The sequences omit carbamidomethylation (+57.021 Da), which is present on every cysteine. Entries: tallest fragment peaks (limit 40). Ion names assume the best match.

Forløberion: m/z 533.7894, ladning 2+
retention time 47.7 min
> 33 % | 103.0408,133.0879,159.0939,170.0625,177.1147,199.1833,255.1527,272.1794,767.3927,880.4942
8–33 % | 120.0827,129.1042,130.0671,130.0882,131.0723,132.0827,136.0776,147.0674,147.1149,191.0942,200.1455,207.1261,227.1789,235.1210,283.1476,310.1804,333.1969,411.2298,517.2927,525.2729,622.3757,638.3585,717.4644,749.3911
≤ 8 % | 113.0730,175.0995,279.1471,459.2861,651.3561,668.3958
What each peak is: 129.1042 (y1-H2O+); 130.0882 (y1-NH3+); 136.0776 (immonium Y); 147.1149 (y1+); 159.0939 (immonium W); 272.1794 (a2+); 310.1804 (y2+); 411.2298 (y3+); 525.2729 (precursor-NH3++); 638.3585 (y5+); 749.3911 (y6-H2O+); 880.4942 (y7+)
Candidate peptides:
* WLENLTYK: 0.99
Modifications: none | Monoisotopic mass: 1065.5495 Da | Error: +13.8 ppm | Intensity explained: 29% | Cleavages seen: 5 of 7 | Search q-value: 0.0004 | Source protein: DhaKLM operon coactivator DhaQ (CKN69_02455, A0A4R9CMS6) | Protein's organism: Carnobacterium divergens | Measured neutral mass: 1065.564 Da | Order not shown by the fragments: L2-E3, N4-L5

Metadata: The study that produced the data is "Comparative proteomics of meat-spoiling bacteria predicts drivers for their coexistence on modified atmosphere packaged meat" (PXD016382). Sample details: material: bacterial cells; medium: meat simulation medium; time: exponential growth phase. Peptides were produced with trypsin as the protease. Instrument: Q Exactive HF-X (fragmentation by HCD).